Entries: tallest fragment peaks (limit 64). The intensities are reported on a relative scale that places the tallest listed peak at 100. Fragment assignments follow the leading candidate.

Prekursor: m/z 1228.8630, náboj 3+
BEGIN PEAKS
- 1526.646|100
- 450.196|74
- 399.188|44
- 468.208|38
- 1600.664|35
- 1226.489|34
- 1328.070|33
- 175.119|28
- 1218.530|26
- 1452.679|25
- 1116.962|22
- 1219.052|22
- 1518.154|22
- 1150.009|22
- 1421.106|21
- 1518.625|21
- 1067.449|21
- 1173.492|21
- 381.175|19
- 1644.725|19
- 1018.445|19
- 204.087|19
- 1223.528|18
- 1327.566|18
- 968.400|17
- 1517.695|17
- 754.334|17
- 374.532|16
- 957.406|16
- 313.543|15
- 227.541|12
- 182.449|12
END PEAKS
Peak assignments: 175.119 (y1), 381.175 (b4-H2O), 399.188 (b4), 468.208 (b5-H2O), 1116.962 (b20++), 1150.009 (y19++), 1173.492 (b21++), 1218.530 (y20++), 1226.489 (y10), 1327.566 (y22++), 1328.070 (y22++ isotope), 1452.679 (y12), 1518.154 (y26-NH3++), 1526.646 (y26++)
Proposed sequence: [-17.0265]-QSVTSFPDADAFHHQVHDDDLLSSSEEEC[+57.0215]KDR - fairly confident, 90%
Formula: C154H226N44O60S | Precursor mass error: -0.9 ppm | Matched intensity: 54% | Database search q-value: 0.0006 | Species: Homo sapiens | Neutral mass: 3683.567 Da | Order not fixed by the main ion series: Q1-T4, S5-F6, P7-D10, A11-F12, H14-D20, S23-D31

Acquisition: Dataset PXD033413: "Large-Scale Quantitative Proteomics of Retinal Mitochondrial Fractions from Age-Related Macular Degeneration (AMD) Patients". The sample comes from Homo sapiens. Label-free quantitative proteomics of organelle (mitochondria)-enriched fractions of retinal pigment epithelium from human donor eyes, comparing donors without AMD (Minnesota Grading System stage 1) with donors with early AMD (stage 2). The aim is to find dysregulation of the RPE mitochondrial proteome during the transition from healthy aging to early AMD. Recorded for this sample: material: retinal pigment epithelium, organelle-enriched fraction; clinical group: early AMD (Minnesota Grading System stage 2). The proteins underwent trypsin digestion. The spectra were recorded on Orbitrap Fusion Lumos.